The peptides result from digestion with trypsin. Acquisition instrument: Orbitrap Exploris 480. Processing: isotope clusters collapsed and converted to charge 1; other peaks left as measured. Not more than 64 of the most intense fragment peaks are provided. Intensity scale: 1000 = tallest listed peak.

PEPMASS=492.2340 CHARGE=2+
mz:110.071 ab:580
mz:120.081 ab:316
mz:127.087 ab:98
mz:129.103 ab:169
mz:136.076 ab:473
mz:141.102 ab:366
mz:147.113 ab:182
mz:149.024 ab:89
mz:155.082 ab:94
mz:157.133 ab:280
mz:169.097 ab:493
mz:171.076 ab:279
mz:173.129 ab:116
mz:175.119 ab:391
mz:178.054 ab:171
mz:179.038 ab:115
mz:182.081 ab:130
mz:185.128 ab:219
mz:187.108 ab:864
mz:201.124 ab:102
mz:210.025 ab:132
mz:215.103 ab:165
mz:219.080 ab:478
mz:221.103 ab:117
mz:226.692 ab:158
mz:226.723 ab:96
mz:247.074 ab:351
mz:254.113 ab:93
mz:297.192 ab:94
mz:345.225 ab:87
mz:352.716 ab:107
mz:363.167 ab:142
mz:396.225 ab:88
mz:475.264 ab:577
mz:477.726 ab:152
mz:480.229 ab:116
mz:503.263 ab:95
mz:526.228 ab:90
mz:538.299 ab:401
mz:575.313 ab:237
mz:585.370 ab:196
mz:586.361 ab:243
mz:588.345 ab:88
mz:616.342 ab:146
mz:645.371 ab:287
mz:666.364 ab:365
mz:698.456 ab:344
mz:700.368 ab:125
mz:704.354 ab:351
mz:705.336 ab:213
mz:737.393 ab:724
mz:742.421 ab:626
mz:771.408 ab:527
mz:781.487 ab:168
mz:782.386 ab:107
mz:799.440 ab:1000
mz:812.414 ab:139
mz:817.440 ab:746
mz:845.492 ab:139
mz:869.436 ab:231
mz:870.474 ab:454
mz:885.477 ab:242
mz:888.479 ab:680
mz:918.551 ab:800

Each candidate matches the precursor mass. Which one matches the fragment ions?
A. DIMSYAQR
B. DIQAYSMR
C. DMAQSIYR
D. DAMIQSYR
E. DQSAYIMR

Result: C, DMAQSIYR.

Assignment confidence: firm, 98%
Ion assignments:
* 136.076 = immonium Y
* 175.119 = y1
* 219.080 = a2
* 247.074 = b2
* 538.299 = y4
* 666.364 = y5
* 737.393 = y6